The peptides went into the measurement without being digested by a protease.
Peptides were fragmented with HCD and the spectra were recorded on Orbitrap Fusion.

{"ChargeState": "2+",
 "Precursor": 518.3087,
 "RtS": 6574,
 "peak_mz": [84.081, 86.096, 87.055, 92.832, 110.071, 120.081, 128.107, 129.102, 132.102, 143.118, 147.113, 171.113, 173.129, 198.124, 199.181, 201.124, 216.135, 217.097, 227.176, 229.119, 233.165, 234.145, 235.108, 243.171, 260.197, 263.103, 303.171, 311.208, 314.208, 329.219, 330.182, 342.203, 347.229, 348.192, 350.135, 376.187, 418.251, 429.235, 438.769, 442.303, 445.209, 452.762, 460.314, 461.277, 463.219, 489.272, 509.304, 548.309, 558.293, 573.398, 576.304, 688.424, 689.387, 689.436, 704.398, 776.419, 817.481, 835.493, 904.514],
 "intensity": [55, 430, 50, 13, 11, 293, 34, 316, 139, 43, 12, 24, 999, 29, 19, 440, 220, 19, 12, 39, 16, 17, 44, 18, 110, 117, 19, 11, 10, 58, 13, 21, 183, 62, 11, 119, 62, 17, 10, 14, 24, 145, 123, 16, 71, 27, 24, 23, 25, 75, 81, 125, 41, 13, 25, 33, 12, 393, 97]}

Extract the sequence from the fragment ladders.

For precursor m/z 518.3087 and charge 2+: neutral mass 1034.603 Da.

Reading from the C-terminal end, the y series starts at water plus a proton (19.018):
y1 132.102: +113.084 = L/I
y2 260.197: +128.095 = K
y3 347.229: +87.032 = S
y4 460.314: +113.085 = L/I
y5 573.398: +113.084 = L/I
y6 688.424: +115.026 = D
y7 835.493: +147.069 = F
From the end of the y ladder to the whole peptide (MH+): 200.12 = a gap consistent with L/I + S, or T + V

The b series goes from the N-terminus, and its starting value is a proton (1.007):
b2 201.124: +200.117 = a gap consistent with L/I + S, or T + V
b3 348.192: +147.068 = F
b4 463.219: +115.027 = D
b5 576.304: +113.085 = L/I
b6 689.387: +113.083 = L/I
b7 776.419: +87.032 = S
b8 904.514: +128.095 = K
End of the b ladder to MH+ - H2O: 113.09 = L/I

Combined: [200.117 Da]FDLLSKL. These steps give only the mass of each gap. I and L are not distinguished.

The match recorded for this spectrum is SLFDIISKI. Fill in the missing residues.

The gap of 200.117 is SL, calculated 200.116.
Calculated mass 1034.601 Da; observed 1034.603 Da.

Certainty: near certain, 99%
Fragment assignments: a2 at 173.129, b2 at 201.124, imm(L/I) at 86.096, y7 at 835.493, imm(F) at 120.081, internal-SK at 216.135, y3 at 347.229, b8 2+ at 452.762, y1 at 132.102, y6 at 688.424, y4 at 460.314, internal-LFD at 376.187, internal-FD at 263.103, y2 at 260.197, b8 at 904.514, b5 at 576.304, y5 at 573.398, b4 at 463.219, b3 at 348.192, y7 2+ at 418.251, y3-H2O at 329.219, imm(K-NH3) at 84.081, internal-FD-CO at 235.108, b6 at 689.387, internal-DI at 229.119, b7 at 776.419, internal-SK-H2O at 198.124, internal-LFDI at 489.272, b5-H2O at 558.293, precursor-H2O 2+ at 509.304, b4-H2O at 445.209, a5 at 548.309, internal-DII at 342.203, internal-II-CO at 199.181, y2-NH3 at 243.171, internal-DIIS at 429.235, y4-H2O at 442.303, b3-H2O at 330.182, y7-H2O at 817.481, internal-II at 227.176, internal-IIS at 314.208